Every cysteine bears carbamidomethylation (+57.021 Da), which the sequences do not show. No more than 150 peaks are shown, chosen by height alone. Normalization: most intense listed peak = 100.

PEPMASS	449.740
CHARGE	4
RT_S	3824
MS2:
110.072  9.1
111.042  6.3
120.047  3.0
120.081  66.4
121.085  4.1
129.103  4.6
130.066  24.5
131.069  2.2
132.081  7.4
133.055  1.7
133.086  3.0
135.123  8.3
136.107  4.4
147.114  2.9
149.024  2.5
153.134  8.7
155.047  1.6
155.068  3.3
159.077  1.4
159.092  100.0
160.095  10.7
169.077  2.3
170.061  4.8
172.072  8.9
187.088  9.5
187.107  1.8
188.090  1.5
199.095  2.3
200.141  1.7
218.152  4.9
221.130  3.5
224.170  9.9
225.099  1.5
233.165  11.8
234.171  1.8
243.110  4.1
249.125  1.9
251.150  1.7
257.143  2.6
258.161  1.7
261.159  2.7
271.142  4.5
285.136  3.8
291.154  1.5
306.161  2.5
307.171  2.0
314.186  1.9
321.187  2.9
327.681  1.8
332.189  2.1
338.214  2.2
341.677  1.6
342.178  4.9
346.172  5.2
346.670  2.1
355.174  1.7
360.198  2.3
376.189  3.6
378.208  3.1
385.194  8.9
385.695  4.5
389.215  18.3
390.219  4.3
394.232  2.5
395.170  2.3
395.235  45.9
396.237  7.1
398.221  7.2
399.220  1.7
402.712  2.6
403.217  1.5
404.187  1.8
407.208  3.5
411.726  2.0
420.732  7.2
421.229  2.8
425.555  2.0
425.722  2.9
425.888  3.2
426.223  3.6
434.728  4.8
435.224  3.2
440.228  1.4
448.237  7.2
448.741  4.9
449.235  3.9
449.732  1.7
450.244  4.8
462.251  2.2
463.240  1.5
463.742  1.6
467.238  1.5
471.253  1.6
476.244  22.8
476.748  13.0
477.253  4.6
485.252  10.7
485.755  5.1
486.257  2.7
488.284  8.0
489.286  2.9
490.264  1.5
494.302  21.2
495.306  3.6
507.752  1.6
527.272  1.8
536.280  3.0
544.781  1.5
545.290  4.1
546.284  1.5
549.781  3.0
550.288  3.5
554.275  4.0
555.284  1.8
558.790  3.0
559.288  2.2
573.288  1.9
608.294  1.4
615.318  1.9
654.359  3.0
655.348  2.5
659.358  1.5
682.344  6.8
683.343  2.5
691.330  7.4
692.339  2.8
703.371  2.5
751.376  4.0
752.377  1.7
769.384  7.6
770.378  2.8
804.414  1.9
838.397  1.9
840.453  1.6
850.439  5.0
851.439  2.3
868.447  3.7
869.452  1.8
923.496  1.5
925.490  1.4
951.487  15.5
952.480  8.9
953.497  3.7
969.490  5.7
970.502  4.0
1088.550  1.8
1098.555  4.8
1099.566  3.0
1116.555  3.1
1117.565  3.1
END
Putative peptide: FLHFHSVTFWVGNAK[Label:13C(6)] (near certain)
PTMs: a heavy SILAC label on K15 | Share of listed intensity explained: 66% | Bond coverage: 14 of 14 | Organism: Mus musculus
Annotated peaks:
| m/z | ion |
|---|---|
| 110.072 | Imm-H |
| 120.081 | Imm-F |
| 121.085 | Imm-F iso1 |
| 135.123 | y1-H2O |
| 136.107 | y1-NH3 |
| 153.134 | y1 |
| 159.092 | Imm-W |
| 160.095 | Imm-W iso1 |
| 172.072 | GN internal |
| 187.107 | SV internal |
| 221.130 | TF-CO internal |
| 224.170 | y2 |
| 225.099 | HS internal |
| 233.165 | a2 |
| 243.110 | GNA internal |
| 249.125 | TF internal |
| 251.150 | LH internal |
| 261.159 | b2 |
| 271.142 | VGN internal |
| 285.136 | HF internal |
| 321.187 | y3-NH3 |
| 338.214 | y3 |
| 341.677 | b5^2 |
| 342.178 | VGNA internal |
| 376.189 | b6-H2O^2 |
| 378.208 | y4-NH3 |
| 385.194 | b6^2 |
| 385.695 | b6^2 iso1 |
| 395.235 | y4 |
| 396.237 | y4 iso1 |
| 398.221 | b3 |
| 425.722 | b7-H2O^2 |
| 434.728 | b7^2 |
| 435.224 | SVTF internal |
| 476.244 | b8-H2O^2 |
| 476.748 | b8-H2O^2 iso1 |
| 477.253 | b8-H2O^2 iso2 |
| 485.252 | b8^2 |
| 485.755 | b8^2 iso1 |
| 486.257 | b8^2 iso2 |
| 494.302 | y5 |
| 495.306 | y5 iso1 |
| 527.272 | b4-H2O |
| 545.290 | b4 |
| 549.781 | b9-H2O^2 |
| 550.288 | y14^3 |
| 558.790 | b9^2 |
| 559.288 | b9^2 iso1 |
| 682.344 | b5 |
| 683.343 | b5 iso1 |
| 751.376 | b6-H2O |
| 752.377 | b6-H2O iso1 |
| 769.384 | b6 |
| 840.453 | a7 |
| 850.439 | b7-H2O |
| 851.439 | b7-H2O iso1 |
| 868.447 | b7 |
| 869.452 | b7 iso1 |
| 951.487 | b8-H2O |
| 969.490 | b8 |
| 970.502 | b8 iso1 |
| 1098.555 | b9-H2O |
| 1099.566 | b9-H2O iso1 |
| 1116.555 | b9 |
| 1117.565 | b9 iso1 |

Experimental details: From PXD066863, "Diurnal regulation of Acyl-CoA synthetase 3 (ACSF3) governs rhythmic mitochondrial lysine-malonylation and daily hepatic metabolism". The biological material was derived from Mus musculus. Sample details: material: liver; genotype: Acsf3 knockdown (sh-Acsf3); time: 21 hour; extract: anti-malonyl-lysine antibody enrichment; spike-in: heavy SILAC liver reference mix. The sample was digested using trypsin. Fragment spectra were generated by HCD and measured on Orbitrap Exploris 480.